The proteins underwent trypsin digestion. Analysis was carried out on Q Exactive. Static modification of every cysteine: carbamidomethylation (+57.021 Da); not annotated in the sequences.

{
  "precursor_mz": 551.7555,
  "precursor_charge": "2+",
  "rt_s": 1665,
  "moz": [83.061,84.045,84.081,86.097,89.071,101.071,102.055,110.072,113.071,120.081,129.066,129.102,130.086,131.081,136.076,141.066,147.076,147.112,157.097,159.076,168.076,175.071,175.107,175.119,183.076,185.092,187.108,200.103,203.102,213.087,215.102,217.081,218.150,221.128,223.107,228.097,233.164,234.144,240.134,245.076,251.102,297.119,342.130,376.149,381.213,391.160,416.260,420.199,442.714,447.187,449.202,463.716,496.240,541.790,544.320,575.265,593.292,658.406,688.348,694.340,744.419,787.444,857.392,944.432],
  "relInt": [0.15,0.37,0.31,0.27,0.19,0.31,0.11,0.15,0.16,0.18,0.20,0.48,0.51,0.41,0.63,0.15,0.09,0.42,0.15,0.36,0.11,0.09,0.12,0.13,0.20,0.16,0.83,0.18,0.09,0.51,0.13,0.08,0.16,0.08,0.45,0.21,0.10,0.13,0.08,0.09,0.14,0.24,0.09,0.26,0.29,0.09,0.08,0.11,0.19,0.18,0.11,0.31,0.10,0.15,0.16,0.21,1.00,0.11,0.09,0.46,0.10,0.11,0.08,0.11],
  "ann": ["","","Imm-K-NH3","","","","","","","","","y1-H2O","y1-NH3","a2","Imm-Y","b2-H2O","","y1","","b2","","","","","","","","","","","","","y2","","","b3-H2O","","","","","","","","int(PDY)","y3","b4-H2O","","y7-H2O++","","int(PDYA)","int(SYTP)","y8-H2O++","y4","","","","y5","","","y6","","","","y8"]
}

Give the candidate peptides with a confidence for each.
* ASSYTPDYAK (99%)

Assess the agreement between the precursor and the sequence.
m/z (calc) = 551.7562; error = -1.3 ppm.